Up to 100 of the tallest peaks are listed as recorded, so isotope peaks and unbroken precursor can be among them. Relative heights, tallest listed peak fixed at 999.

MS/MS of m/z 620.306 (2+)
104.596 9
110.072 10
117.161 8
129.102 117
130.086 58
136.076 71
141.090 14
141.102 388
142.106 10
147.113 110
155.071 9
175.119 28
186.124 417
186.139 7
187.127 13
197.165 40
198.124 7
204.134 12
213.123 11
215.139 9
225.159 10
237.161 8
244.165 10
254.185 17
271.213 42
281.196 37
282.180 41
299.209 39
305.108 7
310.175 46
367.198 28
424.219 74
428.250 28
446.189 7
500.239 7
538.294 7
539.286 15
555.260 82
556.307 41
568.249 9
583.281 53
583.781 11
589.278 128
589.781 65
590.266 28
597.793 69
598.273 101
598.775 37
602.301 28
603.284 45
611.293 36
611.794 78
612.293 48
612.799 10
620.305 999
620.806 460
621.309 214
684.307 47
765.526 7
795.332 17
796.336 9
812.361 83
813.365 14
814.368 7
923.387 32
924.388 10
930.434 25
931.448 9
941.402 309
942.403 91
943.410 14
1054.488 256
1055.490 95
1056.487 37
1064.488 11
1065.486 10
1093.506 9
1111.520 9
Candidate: [Carbamidomethyl]-KLEQEMGGYK [fairly high, 90%]
Mods: carbamidomethylation on the N-terminus
Molecular formula: C53H86N14O18S
Theoretical neutral mass: 1238.5965 Da
Bonds covered: 9 of 9
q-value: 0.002
Protein match: Myosin heavy chain, muscle (PSYICH_LOCUS1747, A0A9P0CBR1)
Protein positions: 939-948
Observed mass: 1238.597 Da
Order taken from the database: none
Peak identities: 147.113 (y1), 310.175 (y2), 367.198 (y3), 424.219 (y4), 555.260 (y5), 684.307 (y6), 812.361 (y7), 941.402 (y8), 1054.488 (y9), 186.124 (b1), 299.209 (b2), 428.250 (b3), 556.307 (b4), 930.434 (b8), 1093.506 (b9), 129.102 (y1-H2O), 130.086 (y1-NH3), 795.332 (y7-NH3), 923.387 (y8-H2O), 281.196 (b2-H2O), 282.180 (b2-NH3), 538.294 (b4-H2O), 539.286 (b4-NH3), 271.213 (a2), 611.794 (parent-NH3++), 620.305 (parent++), 500.239 (int. LEQE), 136.076 (Imm-Y), 187.127 (b1 M+1), 612.293 (parent-NH3++ M+1), 612.799 (parent-NH3++ M+2), 620.806 (parent++ M+1), 621.309 (parent++ M+2), 796.336 (y7-NH3 M+1), 813.365 (y7 M+1), 814.368 (y7 M+2), 924.388 (y8-H2O M+1), 942.403 (y8 M+1), 943.410 (y8 M+2), 1055.490 (y9 M+1), 1056.487 (y9 M+2)

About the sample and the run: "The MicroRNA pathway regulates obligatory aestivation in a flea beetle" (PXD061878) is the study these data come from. Sample from Psylliodes chrysocephalus. Sample conditions: material: whole body, adult females (pool of 4). The digest was prepared with trypsin. Acquired on Q Exactive with HCD.